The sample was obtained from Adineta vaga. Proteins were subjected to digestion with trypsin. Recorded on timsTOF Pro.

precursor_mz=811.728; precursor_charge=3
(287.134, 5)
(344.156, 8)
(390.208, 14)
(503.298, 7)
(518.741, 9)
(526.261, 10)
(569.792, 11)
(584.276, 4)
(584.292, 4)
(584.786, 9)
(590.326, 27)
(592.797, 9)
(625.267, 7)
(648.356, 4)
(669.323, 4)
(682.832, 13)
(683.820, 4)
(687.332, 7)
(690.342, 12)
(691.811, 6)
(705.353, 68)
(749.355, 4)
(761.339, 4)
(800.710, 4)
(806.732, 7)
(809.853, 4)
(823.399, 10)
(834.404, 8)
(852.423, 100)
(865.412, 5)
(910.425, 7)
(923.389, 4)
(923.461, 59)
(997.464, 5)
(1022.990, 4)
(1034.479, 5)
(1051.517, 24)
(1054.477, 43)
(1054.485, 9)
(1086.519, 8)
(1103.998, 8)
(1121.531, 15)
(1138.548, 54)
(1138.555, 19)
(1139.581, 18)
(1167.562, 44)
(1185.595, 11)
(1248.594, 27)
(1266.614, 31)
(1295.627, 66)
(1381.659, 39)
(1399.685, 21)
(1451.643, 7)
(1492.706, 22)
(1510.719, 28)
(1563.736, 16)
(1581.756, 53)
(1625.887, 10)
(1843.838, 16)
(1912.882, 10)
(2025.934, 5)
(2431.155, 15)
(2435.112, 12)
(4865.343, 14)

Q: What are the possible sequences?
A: ILQDHTDSSGIQSQAFDSLQSR - 99%

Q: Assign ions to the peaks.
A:
- y7, 852.423
- y6, 705.353
- b12, 1295.627
- y8, 923.461
- y10, 1138.548
- b15, 1581.756
- b11, 1167.562
- b10, 1054.477
- y11, 1266.614
- b14, 1510.719
- y5, 590.326
- y11-18, 1248.594
- y9, 1051.517
- b14-18, 1492.706
- b17, 1843.838
- b15-18, 1563.736
- y10-17, 1121.531
- y3, 390.208
- b13-18(2+), 682.832
- y12(2+), 690.342
- b7, 823.399
- y9(2+), 526.261
- b18-18, 1912.882
- b10-18(2+), 518.741
- y7-18, 834.404
- b20(2+), 1086.519
- y20(2+), 1103.998
- int(QSQ), 344.156
- y6-18, 687.332
- b8, 910.425
- y4, 503.298
- y9-17, 1034.479
- int(SQA), 287.134
- b19-18, 2025.934
- b9, 997.464
- b11(2+), 584.292